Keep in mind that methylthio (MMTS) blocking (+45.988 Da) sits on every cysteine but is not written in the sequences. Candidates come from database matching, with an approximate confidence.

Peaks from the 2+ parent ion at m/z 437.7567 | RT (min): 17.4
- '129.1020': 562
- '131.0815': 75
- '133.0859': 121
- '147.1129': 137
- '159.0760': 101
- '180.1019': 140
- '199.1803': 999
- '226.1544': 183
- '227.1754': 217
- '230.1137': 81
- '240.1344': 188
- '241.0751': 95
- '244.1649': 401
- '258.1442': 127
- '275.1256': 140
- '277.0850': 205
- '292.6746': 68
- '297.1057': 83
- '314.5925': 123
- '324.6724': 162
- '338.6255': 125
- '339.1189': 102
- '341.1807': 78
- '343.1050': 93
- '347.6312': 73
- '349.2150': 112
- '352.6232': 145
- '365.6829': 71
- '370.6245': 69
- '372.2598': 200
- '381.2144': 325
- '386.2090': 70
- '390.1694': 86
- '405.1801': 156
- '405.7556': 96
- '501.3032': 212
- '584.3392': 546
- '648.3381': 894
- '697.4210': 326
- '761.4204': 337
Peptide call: LLM(ox)EKPK
Conf.: 0.99
Mods: oxidation on M3
Formula: C39H71N9O11S
Monoisotopic mass: 873.4994 Da
Mass error: -0.6 ppm
Intensity explained: 79%
Cleavages seen: 6 of 6
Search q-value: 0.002
Order taken from the database: none
Ions assigned:
129.10 y1-H2O
147.11 y1
199.18 a2
226.15 y2-H2O
227.18 b2
240.13 internal-EK-H2O
244.16 y2
258.14 internal-EK
277.09 internal-M(ox)E
292.67 y5-CH4SO^2
324.67 y5^2
349.22 y6-CH4SO^2
372.26 y3
381.21 y6^2
390.17 internal-LM(ox)E
405.18 internal-M(ox)EK
405.76 precursor-CH4SO^2
501.30 y4
584.34 y5-CH4SO
648.34 y5
697.42 y6-CH4SO
761.42 y6

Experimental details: The biological material was derived from Marchantia polymorpha. Enzyme used for proteolysis: trypsin. Tandem mass spectra were obtained on Orbitrap Exploris 480 by means of HCD fragmentation.